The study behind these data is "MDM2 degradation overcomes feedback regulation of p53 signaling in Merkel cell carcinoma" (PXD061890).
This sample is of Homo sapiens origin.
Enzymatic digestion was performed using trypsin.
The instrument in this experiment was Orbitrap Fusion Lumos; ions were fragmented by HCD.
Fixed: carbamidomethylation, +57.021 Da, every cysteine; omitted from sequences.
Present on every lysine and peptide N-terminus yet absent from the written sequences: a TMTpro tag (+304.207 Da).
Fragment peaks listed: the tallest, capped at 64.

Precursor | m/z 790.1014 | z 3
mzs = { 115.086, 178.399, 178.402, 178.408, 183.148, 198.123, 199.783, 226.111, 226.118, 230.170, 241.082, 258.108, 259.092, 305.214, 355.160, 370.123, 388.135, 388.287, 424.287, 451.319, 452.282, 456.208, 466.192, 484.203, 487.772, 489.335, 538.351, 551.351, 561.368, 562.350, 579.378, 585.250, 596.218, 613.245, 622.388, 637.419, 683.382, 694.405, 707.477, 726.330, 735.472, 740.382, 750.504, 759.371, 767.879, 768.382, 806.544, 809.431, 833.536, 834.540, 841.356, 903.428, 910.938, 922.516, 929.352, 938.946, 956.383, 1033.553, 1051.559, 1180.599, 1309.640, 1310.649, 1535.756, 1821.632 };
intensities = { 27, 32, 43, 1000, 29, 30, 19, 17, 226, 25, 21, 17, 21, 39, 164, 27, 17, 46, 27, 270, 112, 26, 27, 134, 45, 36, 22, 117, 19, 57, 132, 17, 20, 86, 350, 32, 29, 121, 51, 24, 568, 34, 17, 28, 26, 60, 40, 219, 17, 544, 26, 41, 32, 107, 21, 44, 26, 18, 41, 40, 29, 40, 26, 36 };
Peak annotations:
y1 +K: 451.319
y2 +Q: 579.378
y3 +D: 694.405
y4 +D: 809.431
y5 +L: 922.516
y6 +E: 1051.559
y7 +E: 1180.599
y8 +E: 1309.640
y10²⁺ +PQ: 767.879
b1 +F: 452.282
b2 +V: 551.351
b3 +A: 622.388
b4 +L: 735.472
b5 +V: 834.540
y2-H2O: 561.368
y2-NH3: 562.350
y6-H2O: 1033.553
y10-NH3²⁺: 759.371
a1: 424.287
a4: 707.477
a5: 806.544
int. PQ-CO: 198.123
int. PQ: 226.118
int. EE-H2O: 241.082
int. QE: 258.108
int. EE: 259.092
int. PQE: 355.160
int. EEE-H2O: 370.123
int. EEE: 388.135
int. PQEE: 484.203
int. PQEEE: 613.245
int. PQEEEL: 726.330
whole tag: 305.214
y8 M+1: 1310.649
Hits:
1. FVALVPQEEELDDQK (prob. 99%)
Mods: only the fixed ones | Backbone bonds with an ion: 13 of 14 | Protein: X-ray repair cross-complementing protein 6 (XRCC6, P12956) | Protein positions: 410-424 | Termini: one end was not made by the enzyme | Residues the ladder does not order: P6-Q7